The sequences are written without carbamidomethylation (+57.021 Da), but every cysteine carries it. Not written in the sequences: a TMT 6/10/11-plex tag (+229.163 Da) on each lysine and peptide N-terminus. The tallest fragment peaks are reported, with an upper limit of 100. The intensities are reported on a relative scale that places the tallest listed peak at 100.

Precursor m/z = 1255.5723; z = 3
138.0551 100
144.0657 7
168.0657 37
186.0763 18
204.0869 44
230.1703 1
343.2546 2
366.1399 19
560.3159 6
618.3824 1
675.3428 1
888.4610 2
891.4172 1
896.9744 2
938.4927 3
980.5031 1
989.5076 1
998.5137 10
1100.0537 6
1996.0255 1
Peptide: IFQANVSEDAAVGSR, glycosylated (about 1972 Da of glycan, composition uncertain) (confidence 0.90)
Fragment assignments:
560.3159 y(6)
675.3428 y(7)
891.4172 y(9)
343.2546 b(1)
618.3824 b(3)
138.0551 ox HexNAc fragment
144.0657 ox HexNAc fragment
168.0657 ox HexNAc-2H2O
186.0763 ox HexNAc-H2O
204.0869 ox HexNAc
366.1399 ox HexHexNAc
896.9744 Y0^2
998.5137 Y1^2
1100.0537 Y2^2
1996.0255 Y1
230.1703 cleaved tag

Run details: Taxonomy: Mus musculus. Conditions of this sample: strain: C57BL/6N; material: small intestine; extract: glycopeptide enriched (ZIC-HILIC); sex: 5 male and 5 female mice plus pooled reference in one TMT set. Proteins were subjected to digestion with trypsin. Instrument = Orbitrap Exploris 240; fragmentation = HCD.